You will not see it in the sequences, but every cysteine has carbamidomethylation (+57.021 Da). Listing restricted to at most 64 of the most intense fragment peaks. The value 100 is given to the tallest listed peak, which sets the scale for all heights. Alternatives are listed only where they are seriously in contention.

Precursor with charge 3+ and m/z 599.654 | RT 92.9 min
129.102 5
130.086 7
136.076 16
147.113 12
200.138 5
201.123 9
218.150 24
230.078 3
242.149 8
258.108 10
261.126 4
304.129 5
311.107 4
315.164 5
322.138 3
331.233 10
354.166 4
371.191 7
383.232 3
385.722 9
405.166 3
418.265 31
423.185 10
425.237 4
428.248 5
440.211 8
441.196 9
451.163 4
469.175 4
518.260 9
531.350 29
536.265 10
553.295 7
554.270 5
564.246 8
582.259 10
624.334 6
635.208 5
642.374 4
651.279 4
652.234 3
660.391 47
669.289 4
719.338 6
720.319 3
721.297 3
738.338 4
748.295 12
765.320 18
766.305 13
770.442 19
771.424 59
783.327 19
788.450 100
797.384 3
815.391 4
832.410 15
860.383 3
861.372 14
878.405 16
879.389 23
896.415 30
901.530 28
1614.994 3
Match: GTYM(ox)LSNLLQELSLAK [99%]
Modified residues: oxidation on M4; Monoisotopic mass: 1795.9390 Da; Bond coverage: 13 of 15; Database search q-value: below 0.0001; Protein match: Trehalase (SMACR_04377, A0A8S8ZK28); Residues the ladder does not order: G1-Y3
Identified fragments: 129.102 [y1-H2O], 130.086 [y1-NH3], 136.076 [imm Y], 147.113 [y1], 200.138 [y2-H2O], 201.123 [y2-NH3], 218.150 [y2], 242.149 [internal LQ], 258.108 [internal QE], 261.126 [internal M(ox)L], 304.129 [b3-H2O], 311.107 [internal YM(ox)], 315.164 [internal LSN], 322.138 [b3], 331.233 [y3], 371.191 [internal LQE], 385.722 [y7-H2O(2+)], 418.265 [y4], 428.248 [internal LSNL], 451.163 [b4-H2O], 469.175 [b4], 518.260 [b5-CH4SO], 531.350 [y5], 564.246 [b5-H2O], 582.259 [b5], 642.374 [y6-H2O], 651.279 [b6-H2O], 660.391 [y6], 669.289 [b6], 719.338 [b7-CH4SO], 765.320 [b7-H2O], 766.305 [b7-NH3], 770.442 [y7-H2O], 771.424 [y7-NH3], 783.327 [b7], 788.450 [y7], 878.405 [b8-H2O], 879.389 [b8-NH3], 896.415 [b8], 901.530 [y8]

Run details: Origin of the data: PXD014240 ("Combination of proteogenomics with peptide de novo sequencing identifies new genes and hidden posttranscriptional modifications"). Derived from Sordaria macrospora. Experimental condition: strain: R19027 (wild type); genotype: wild type; genome: PRJNA391581; material: mycelium; time: 7 days; medium: BMM liquid medium; method: trypsin digestion, pH 8. Digestion protease: trypsin.